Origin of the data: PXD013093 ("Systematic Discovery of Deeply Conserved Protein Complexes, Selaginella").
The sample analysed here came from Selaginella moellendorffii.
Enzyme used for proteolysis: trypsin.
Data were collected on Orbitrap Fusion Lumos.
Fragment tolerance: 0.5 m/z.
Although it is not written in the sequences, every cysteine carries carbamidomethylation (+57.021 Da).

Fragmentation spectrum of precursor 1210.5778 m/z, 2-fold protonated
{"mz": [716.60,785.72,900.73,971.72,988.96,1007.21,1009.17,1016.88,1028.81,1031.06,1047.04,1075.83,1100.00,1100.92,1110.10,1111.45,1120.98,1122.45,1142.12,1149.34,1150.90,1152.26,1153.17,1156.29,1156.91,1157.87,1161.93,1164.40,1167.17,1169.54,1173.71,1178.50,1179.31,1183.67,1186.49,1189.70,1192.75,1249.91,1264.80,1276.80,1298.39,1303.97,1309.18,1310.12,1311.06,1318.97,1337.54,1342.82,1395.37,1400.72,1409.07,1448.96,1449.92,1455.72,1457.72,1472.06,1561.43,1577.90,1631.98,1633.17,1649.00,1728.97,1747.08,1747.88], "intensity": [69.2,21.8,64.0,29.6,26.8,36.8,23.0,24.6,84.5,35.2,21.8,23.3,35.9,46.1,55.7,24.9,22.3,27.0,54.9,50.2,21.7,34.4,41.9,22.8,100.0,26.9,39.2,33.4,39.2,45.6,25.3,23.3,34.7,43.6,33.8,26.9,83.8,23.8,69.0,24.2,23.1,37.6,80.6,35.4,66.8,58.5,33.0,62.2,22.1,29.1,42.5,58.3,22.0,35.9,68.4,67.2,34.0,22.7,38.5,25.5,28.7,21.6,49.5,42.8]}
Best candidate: FNVDVVDCEWGAGADLNILNAK
Chance of being right: 90%
Not ruled out: -
Monoisotopic mass: 2419.1478 Da
Error: -2.8 ppm
Intensity explained: 27%
Bonds covered: 10 of 21
Measured neutral mass: 2419.141 Da
Residues the ladder does not order: F1-V6, L16-K22
Marked peaks:
- y7, 785.72
- y8, 900.73
- y9, 971.72
- y10, 1028.81
- y11, 1100.00
- y12, 1156.91
- y13, 1342.82
- y14, 1472.06
- y15, 1631.98
- y16, 1747.08
- b10, 1264.80
- y16-H2O, 1728.97
- y12 iso1, 1157.87
- y15 iso1, 1633.17